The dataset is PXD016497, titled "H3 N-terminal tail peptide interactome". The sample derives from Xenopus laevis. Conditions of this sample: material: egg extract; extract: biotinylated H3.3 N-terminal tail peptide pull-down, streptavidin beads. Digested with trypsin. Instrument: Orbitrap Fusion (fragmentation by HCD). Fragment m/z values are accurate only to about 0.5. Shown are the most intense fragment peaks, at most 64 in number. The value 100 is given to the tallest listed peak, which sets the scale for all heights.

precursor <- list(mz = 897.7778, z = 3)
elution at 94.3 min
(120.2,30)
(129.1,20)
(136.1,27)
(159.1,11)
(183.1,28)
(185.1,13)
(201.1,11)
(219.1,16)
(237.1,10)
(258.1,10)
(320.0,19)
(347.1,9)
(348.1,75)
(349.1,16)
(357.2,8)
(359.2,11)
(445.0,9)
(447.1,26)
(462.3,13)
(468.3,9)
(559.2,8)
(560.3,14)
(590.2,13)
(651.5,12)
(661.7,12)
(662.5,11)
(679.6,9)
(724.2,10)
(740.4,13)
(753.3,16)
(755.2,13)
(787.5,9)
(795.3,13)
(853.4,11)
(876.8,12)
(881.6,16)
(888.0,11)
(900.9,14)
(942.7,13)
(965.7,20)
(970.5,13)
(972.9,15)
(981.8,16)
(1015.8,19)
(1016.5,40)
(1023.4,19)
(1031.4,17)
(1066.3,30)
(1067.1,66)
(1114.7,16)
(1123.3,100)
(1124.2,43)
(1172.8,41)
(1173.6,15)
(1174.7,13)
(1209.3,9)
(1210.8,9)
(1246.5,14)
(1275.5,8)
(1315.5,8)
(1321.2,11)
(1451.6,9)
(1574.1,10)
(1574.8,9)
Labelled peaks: 347.1 is y3 +AEK | 462.3 is y4 +D | 740.4 is y6 +YD | 1031.4 is y8 +YK | 787.5 is y12^2 | 900.9 is y14^2 +QV | 965.7 is y15^2 +E | 1015.8 is y16^2 +T | 1066.3 is y17^2 +T | 1123.3 is y18^2 +I | 1246.5 is y20^2 +FV | 201.1 is b2 +[+42.0106]-SA | 348.1 is b3 +F | 447.1 is b4 +V | 560.3 is b5 +I | 651.5 is b16^3 | 129.1 is y1-H2O | 258.1 is y2-H2O | 559.2 is y5-H2O | 183.1 is b2-H2O | 320.0 is a3 | 1172.8 is y19^2 or b19^2 | 120.2 is Imm-F | 136.1 is Imm-Y | 159.1 is Imm-W
Proposed sequence: [+42.0106]-SAFVITTEQVWLDKYKYDDAEK
Reliability: very high
Modifications: acetylation on the N-terminus
Elemental formula: C124H183N27O40
Mass error: +0.0 ppm
Explained intensity: 50%
Bonds covered: 12 of 21
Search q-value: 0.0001
Neutral mass: 2690.312 Da
Residues whose order the peaks leave open: S1-A2, Q9-V10, W11-K14, Y15-K16, Y17-D18, A20-K22